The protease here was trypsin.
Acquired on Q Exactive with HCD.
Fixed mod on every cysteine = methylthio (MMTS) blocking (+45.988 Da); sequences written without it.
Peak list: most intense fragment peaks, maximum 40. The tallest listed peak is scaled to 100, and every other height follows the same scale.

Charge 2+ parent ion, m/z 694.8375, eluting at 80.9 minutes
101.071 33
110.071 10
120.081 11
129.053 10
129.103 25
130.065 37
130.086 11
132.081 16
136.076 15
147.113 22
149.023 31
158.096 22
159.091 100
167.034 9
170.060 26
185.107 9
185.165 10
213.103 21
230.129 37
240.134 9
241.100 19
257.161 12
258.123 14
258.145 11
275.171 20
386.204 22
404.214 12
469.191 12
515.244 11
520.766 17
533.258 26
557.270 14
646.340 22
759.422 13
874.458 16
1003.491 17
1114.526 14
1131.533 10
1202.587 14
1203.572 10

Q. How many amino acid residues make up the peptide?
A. The peptide has 11 residues.

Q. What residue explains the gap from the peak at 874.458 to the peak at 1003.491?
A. Delta = 129.033; match: glutamate (E) (residue mass 129.043).

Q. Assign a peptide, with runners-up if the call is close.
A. WAQEDLLEEQK
Estimated probability: 99%
Other candidates: none

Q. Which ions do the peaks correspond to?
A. imm Q (101.071); y1-H2O (129.103); y1-NH3 (130.086); y1 (147.113); imm W (159.091); a2 (230.129); y2-H2O (257.161); b2 (258.123); y2-NH3 (258.145); y2 (275.171); y3-H2O (386.204); y3 (404.214); y4-H2O (515.244); y4 (533.258); y9-H2O²⁺ (557.270); y5 (646.340); y6 (759.422); y7 (874.458); y8 (1003.491); y10 (1202.587)

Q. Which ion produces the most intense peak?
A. That's imm W at m/z 159.091, in other words the immonium ion of tryptophan.

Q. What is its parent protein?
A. Transcriptional adapter 3 (TADA3, O75528), residues 200 to 210.

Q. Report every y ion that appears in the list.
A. y1, y2, y3, y4, y5, y6, y7, y8 and y10.

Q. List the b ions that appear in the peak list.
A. b2.